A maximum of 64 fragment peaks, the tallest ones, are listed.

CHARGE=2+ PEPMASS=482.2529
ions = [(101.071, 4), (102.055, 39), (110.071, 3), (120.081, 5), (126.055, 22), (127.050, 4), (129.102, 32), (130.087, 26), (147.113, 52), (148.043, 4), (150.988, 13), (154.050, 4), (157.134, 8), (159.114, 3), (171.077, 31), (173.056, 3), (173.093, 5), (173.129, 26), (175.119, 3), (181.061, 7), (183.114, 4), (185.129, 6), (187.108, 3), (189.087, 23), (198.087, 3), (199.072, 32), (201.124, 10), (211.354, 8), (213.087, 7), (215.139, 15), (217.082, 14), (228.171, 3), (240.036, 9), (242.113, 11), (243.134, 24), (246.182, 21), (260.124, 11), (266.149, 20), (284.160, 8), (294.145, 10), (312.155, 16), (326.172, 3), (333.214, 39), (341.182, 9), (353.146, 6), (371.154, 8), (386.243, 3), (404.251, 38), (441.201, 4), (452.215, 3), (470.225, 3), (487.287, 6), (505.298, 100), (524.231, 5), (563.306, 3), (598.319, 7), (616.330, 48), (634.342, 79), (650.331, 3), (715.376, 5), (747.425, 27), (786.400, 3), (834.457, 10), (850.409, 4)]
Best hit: ESLETASVK
Certainty: near certain
Modified residues: none | Formula: C40H70N10O17 | Mass error: -0.8 ppm | Share of listed intensity explained: 75% | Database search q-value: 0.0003 | From protein: General stress protein 20U (dps, P80879) | Order taken from the database: none
Labelled peaks:
mz,ion
102.055,a1
129.102,y1-H2O
130.087,y1-NH3
147.113,y1
159.114,internal SV-CO
173.093,internal TA
173.129,internal SL-CO
183.114,internal SL-H2O
187.108,internal SV
189.087,a2
199.072,b2-H2O
201.124,internal SL
215.139,internal LE-CO
217.082,b2
228.171,y2-H2O
242.113,internal TAS-H2O
243.134,internal LE
246.182,y2
260.124,internal TAS
312.155,b3-H2O
333.214,y3
386.243,y4-H2O
404.251,y4
441.201,b4-H2O
487.287,y5-H2O
505.298,y5
616.330,y6-H2O
634.342,y6
747.425,y7
834.457,y8

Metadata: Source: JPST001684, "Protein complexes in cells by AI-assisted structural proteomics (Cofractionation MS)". The sample was prepared from Bacillus subtilis subsp. subtilis str. 168. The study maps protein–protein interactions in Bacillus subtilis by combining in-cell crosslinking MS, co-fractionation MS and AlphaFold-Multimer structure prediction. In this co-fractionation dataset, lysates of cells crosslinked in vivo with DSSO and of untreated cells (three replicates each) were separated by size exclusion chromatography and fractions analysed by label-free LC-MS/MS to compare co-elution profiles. Sample conditions: strain: 168. Enzyme: trypsin. These spectra were measured on Q Exactive.